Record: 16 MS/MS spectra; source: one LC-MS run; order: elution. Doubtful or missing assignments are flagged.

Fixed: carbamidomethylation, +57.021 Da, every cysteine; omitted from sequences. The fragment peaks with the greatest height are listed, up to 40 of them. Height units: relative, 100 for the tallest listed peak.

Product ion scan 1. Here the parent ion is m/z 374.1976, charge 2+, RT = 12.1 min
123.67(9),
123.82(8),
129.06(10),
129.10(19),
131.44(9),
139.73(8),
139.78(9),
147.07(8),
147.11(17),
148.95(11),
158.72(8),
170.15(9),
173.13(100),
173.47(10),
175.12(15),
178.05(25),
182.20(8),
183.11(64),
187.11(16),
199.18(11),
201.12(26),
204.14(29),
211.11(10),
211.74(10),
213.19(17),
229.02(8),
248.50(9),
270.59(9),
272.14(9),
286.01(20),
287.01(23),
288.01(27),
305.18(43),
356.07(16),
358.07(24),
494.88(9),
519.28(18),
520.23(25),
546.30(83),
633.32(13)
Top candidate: EVDVTGK (70%); alternatively none of these (30%)
Precursor neutral mass: 746.381 Da
Peak assignments: y1-H2O = 129.10; y1 = 147.11; y2-NH3 = 187.11; a2 = 201.12; y2 = 204.14; b2-H2O = 211.11; y3 = 305.18; y5 = 519.28

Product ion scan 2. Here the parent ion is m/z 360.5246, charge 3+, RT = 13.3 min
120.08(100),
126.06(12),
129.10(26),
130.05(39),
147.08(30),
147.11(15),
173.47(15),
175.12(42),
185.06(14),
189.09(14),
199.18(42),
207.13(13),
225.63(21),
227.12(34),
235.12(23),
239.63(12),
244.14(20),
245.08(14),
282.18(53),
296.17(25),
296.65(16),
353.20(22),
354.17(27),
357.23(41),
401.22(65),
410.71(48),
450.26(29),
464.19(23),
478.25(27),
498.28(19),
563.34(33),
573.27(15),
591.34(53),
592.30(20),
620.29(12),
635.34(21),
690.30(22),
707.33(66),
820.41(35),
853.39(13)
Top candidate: no peptide assigned
Precursor neutral mass: 1078.552 Da

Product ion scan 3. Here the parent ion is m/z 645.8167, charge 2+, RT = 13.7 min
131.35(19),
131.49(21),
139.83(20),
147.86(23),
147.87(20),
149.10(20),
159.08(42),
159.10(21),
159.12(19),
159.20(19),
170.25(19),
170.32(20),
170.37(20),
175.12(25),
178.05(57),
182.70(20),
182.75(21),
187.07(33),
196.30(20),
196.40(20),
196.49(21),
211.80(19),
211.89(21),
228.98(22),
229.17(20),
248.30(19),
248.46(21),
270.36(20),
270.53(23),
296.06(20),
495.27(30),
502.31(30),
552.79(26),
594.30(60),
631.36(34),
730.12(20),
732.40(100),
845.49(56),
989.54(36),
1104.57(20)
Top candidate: unassigned
Precursor neutral mass: 1289.619 Da

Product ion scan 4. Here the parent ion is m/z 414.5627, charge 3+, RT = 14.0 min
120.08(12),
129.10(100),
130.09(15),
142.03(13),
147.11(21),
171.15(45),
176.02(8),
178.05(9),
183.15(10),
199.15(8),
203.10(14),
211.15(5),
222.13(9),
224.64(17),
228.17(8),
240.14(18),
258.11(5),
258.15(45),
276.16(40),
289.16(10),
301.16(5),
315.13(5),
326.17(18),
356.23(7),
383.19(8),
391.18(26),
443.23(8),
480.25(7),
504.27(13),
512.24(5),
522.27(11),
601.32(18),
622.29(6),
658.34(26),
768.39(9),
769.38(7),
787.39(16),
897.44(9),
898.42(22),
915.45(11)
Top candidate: VVKQEGPLDEK (99%)
Modifications: none; Elemental formula: C54H92N14O19; Theoretical neutral mass: 1240.6663 Da; Precursor error: -0.0 ppm; Taxon: Kuenenia stuttgartiensis; Precursor neutral mass: 1240.666 Da
Peak assignments: y1-H2O = 129.10; y1-NH3 = 130.09; y1 = 147.11; a2 = 171.15; internal-PL-CO = 183.15; b2 = 199.15; internal-PL = 211.15; internal-VK = 228.17; internal-QE = 258.11; y2-H2O = 258.15; y2 = 276.16; y5²⁺ = 301.16; internal-QEG = 315.13; internal-PLD = 326.17; internal-VKQ = 356.23; internal-GPLD = 383.19; y3 = 391.18; internal-KQEG = 443.23; y4 = 504.27; y9²⁺ = 522.27; y5 = 601.32; y6 = 658.34; y7-H2O = 769.38; y7 = 787.39; y8-H2O = 897.44; y8-NH3 = 898.42; y8 = 915.45

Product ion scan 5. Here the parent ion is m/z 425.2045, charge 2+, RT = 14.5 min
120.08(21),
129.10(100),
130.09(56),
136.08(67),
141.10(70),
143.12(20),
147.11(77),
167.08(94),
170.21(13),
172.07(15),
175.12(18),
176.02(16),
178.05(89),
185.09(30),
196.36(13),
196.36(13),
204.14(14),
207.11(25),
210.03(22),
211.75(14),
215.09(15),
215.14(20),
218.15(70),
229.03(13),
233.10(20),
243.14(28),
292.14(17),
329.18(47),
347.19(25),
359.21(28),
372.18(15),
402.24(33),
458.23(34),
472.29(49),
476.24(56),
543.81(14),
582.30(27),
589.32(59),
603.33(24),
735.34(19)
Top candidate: EMLEEAK (95%)
Modifications: none; Elemental formula: C35H60N8O14S; Theoretical neutral mass: 848.3950 Da; Precursor error: -0.6 ppm; Precursor neutral mass: 848.394 Da
Peak assignments: y1-H2O = 129.10; y1-NH3 = 130.09; y1 = 147.11; y2 = 218.15; a2 = 233.10; y3-H2O = 329.18; y3 = 347.19; internal-LEE = 372.18; y4-H2O = 458.23; y4 = 476.24; y5 = 589.32

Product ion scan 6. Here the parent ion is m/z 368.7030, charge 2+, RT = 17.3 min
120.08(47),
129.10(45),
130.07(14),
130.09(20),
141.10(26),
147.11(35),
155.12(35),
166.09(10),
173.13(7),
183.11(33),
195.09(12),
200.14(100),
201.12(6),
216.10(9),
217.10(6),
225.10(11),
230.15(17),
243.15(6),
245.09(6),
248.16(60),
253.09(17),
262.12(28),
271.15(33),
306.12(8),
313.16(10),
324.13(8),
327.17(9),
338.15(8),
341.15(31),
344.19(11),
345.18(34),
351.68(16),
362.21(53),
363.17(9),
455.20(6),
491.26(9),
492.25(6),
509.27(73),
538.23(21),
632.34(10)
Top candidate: unassigned
Precursor neutral mass: 735.391 Da

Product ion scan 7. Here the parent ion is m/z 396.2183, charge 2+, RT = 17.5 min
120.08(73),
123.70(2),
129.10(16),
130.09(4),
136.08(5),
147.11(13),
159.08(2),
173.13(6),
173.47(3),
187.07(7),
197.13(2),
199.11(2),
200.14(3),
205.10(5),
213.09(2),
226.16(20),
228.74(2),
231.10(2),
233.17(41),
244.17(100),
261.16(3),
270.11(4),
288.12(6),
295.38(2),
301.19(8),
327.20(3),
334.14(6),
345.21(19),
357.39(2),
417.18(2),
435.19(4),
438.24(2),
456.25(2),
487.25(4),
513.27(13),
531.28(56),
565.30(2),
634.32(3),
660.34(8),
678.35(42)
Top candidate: unidentified
Precursor neutral mass: 790.422 Da

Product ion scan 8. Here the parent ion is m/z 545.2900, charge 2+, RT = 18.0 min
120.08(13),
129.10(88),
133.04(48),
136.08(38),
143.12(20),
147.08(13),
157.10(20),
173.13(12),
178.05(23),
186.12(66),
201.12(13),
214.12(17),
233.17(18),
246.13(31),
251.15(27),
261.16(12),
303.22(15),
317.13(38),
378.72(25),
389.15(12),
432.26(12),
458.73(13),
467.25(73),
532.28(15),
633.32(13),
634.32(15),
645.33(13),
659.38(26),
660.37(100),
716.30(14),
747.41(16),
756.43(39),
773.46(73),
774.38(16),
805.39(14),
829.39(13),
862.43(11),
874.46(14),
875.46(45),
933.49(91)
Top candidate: GVCLDLERK (85%); alternatively none of these (15%)
Modifications: only the fixed ones; Elemental formula: C45H80N14O15S; Theoretical neutral mass: 1088.5648 Da; Precursor error: +0.6 ppm; Taxon: Kuenenia stuttgartiensis; Precursor neutral mass: 1088.565 Da
Peak assignments: a2 = 129.10; imm C(cam) = 133.04; b2 = 157.10; y2 = 303.22; b3 = 317.13; y6-NH3²⁺ = 378.72; internal-CLD = 389.15; y3 = 432.26; y7-NH3²⁺ = 458.73; y7²⁺ = 467.25; y5 = 660.37; y6-NH3 = 756.43; y6 = 773.46; y7 = 933.49

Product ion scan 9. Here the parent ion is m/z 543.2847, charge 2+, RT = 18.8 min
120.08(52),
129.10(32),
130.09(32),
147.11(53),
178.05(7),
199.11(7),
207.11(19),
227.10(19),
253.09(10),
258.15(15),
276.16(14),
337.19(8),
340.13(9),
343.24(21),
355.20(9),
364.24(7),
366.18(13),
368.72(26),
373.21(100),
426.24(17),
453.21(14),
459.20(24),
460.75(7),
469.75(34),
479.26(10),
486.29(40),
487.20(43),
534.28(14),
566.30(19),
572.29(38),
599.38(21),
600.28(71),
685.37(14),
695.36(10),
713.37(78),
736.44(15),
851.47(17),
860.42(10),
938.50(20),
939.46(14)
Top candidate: FSDHILPEK (99%)
Modifications: none; Elemental formula: C50H76N12O15; Theoretical neutral mass: 1084.5553 Da; Precursor error: -0.4 ppm; Taxon: Kuenenia stuttgartiensis; Precursor neutral mass: 1084.555 Da
Peak assignments: imm F = 120.08; y1-H2O = 129.10; y1-NH3 = 130.09; y1 = 147.11; internal-PE-CO = 199.11; a2 = 207.11; internal-PE = 227.10; internal-DH = 253.09; y2-H2O = 258.15; y2 = 276.16; internal-SDH = 340.13; y3-H2O = 355.20; internal-HIL = 364.24; internal-DHI = 366.18; y6²⁺ = 368.72; y3 = 373.21; y7²⁺ = 426.24; internal-SDHI = 453.21; a4 = 459.20; y8-H2O²⁺ = 460.75; y8²⁺ = 469.75; internal-DHIL = 479.26; y4 = 486.29; b4 = 487.20; prec-H2O²⁺ = 534.28; a5 = 572.29; y5 = 599.38; b5 = 600.28; a6 = 685.37; b6-H2O = 695.36; b6 = 713.37; y6 = 736.44; y7 = 851.47; y8 = 938.50; b8 = 939.46

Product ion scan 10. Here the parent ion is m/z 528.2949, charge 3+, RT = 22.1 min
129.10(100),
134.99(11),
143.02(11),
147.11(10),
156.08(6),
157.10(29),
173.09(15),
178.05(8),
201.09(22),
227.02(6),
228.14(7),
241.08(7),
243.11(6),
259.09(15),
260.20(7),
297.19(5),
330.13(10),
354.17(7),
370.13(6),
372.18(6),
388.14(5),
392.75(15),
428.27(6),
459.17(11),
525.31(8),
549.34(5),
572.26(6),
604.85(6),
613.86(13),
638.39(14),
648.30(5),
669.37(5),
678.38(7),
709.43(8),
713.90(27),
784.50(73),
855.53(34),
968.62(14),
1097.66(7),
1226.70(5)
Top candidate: GVAEEELAPAKEVLK (99%)
Modifications: none; Elemental formula: C70H119N17O24; Theoretical neutral mass: 1581.8614 Da; Precursor error: +0.9 ppm; Taxon: Kuenenia stuttgartiensis; Precursor neutral mass: 1581.863 Da
Peak assignments: a2 = 129.10; y1 = 147.11; b2 = 157.10; internal-AE-CO = 173.09; internal-AE = 201.09; b3 = 228.14; internal-EE-H2O = 241.08; internal-EE = 259.09; y2 = 260.20; internal-PAK = 297.19; internal-AEE = 330.13; internal-EEL-H2O = 354.17; internal-EEE-H2O = 370.13; internal-EEL = 372.18; internal-EEE = 388.14; y7²⁺ = 392.75; y8²⁺ = 428.27; internal-AEEE = 459.17; internal-PAKEV = 525.31; y10²⁺ = 549.34; y11-H2O²⁺ = 604.85; y11²⁺ = 613.86; internal-PAKEVL = 638.39; y12-H2O²⁺ = 669.37; y12²⁺ = 678.38; y13²⁺ = 713.90; y7 = 784.50; y8 = 855.53; y9 = 968.62; y10 = 1097.66; y11 = 1226.70

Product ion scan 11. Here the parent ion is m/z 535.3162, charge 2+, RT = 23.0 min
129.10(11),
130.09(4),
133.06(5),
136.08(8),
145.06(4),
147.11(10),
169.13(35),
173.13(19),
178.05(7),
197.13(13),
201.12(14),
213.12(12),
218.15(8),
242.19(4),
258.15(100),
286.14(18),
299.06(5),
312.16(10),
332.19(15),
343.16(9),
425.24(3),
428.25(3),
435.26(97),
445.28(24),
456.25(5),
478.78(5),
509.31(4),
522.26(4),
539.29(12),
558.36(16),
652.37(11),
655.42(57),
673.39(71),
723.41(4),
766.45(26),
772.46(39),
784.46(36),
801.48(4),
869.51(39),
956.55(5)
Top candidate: [Gln->pyro-Glu]-QLSSLINAIK (70%); alternatively none of these (30%)
Precursor neutral mass: 1068.618 Da
Peak assignments: y1-H2O = 129.10; y1-NH3 = 130.09; y1 = 147.11; a2 = 197.13; y2-H2O = 242.19; b3 = 312.16; y4-NH3 = 428.25; y4 = 445.28; y5 = 558.36

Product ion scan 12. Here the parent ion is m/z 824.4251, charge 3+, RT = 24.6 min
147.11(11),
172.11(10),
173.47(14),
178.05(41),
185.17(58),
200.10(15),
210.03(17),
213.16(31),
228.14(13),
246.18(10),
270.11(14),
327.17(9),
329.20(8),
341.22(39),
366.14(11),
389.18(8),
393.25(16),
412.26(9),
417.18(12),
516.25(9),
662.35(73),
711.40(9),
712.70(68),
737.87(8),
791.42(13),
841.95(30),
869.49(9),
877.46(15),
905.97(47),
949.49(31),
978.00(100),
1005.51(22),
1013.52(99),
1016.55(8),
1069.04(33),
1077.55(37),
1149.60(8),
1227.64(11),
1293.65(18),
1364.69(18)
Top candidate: unidentified
Precursor neutral mass: 2470.253 Da

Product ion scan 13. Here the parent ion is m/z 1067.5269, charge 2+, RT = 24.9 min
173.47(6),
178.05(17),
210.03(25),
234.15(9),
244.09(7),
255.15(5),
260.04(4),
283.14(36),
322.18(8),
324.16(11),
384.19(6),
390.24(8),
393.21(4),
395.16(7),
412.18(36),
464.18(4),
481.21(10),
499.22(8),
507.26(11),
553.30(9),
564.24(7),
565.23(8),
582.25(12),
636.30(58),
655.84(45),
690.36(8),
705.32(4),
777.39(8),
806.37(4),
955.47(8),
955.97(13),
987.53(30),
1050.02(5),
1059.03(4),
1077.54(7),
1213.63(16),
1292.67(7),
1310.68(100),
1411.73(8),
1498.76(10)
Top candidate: [Gln->pyro-Glu]-QLPANESTPPEPLSHYGVSK (99%)
Modifications: cyclisation to pyroglutamate on the N-terminus; Elemental formula: C95H144N24O32; Theoretical neutral mass: 2133.0378 Da; Precursor error: +0.7 ppm; Taxon: Kuenenia stuttgartiensis; Precursor neutral mass: 2133.039 Da
Peak assignments: y2 = 234.15; internal-NE = 244.09; internal-PAN = 283.14; b3 = 322.18; internal-PPE = 324.16; y4 = 390.24; b4 = 393.21; internal-PANE = 412.18; internal-PANES = 499.22; b5 = 507.26; y5 = 553.30; b6 = 636.30; y12²⁺ = 655.84; y6 = 690.36; b7-H2O = 705.32; y7 = 777.39; b8-H2O = 806.37; y18²⁺ = 955.47; y18²⁺ iso1 = 955.97; y9 = 987.53; prec-NH3²⁺ = 1059.03; y11 = 1213.63; y12-H2O = 1292.67; y12 = 1310.68; y13 = 1411.73; y14 = 1498.76

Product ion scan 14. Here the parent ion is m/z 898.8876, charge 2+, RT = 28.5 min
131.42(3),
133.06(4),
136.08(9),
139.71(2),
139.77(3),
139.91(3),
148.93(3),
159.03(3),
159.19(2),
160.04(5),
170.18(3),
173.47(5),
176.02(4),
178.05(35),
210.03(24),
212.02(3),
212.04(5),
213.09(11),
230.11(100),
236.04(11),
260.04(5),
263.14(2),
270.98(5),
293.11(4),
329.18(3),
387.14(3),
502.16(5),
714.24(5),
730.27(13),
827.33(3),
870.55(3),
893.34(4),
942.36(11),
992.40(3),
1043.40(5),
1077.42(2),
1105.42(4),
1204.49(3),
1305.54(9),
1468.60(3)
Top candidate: none found
Precursor neutral mass: 1795.761 Da

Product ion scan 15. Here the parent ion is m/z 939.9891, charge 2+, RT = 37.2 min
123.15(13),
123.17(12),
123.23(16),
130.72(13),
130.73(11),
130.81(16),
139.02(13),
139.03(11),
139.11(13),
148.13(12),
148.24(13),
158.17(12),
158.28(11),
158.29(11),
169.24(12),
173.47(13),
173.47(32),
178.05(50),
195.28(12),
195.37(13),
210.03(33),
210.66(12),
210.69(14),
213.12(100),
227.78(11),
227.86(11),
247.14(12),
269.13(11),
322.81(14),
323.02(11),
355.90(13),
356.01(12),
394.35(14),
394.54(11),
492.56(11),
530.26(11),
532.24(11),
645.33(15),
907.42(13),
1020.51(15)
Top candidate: no confident match
Precursor neutral mass: 1877.964 Da

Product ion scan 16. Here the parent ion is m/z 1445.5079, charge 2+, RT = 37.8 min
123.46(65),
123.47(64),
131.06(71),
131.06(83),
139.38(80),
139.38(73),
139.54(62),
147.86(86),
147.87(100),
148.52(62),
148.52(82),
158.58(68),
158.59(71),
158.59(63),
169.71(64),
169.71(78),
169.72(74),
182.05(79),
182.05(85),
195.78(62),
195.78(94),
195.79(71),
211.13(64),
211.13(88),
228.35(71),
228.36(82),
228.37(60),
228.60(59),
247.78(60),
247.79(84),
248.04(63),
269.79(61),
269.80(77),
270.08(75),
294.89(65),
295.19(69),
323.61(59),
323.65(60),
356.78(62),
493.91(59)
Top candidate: unknown
Precursor neutral mass: 2889.001 Da

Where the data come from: Biological source: Candidatus Kuenenia stuttgartensis. Experimental condition: run type: fraction series; strain: CSTR1; material: cell extract; extract: size exclusion fraction F17 (0.5 mL); fraction: F17. Protease used: trypsin. Instrument = Orbitrap Fusion; fragmentation = HCD.